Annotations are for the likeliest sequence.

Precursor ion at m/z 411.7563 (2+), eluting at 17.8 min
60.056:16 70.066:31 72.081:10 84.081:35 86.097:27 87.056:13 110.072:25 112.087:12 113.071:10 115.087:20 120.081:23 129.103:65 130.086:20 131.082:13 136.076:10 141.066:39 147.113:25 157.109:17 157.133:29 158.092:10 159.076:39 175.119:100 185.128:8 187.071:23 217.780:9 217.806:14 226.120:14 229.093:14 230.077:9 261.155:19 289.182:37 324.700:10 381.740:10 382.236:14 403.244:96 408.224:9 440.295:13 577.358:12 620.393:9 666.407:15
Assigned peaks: 175.119 y1 +R; 666.407 y6; 440.295 b4; 577.358 b5 +H; 289.182 b5^2; 324.700 b6^2 +A; 157.109 y1-H2O; 158.092 y1-NH3; 403.244 parent-NH3^2; 86.097 immonium L/I; 110.072 immonium H; 112.087 immonium R-NH3
ID: RGIIHAR, probability 0.95
PTMs: none; Molecular formula: C35H63N15O8; Theoretical neutral mass: 821.4984 Da; Mass error: -0.4 ppm; Intensity explained: 40%; Cleavages seen: 4 of 6; Order not shown by the fragments: G2-I4

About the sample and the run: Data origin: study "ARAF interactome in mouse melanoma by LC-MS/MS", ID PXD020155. The sample was obtained from Mus musculus. Sample conditions: strain: NRAS-mutated mouse melanoma cells; material: cultured melanoma cells; medium: HAM F-12 with 10% fetal bovine serum; extract: anti-ARAF immunoprecipitation, on-bead tryptic digest. Enzymatic digestion was performed using trypsin. Acquisition: HCD on Q Exactive HF-X.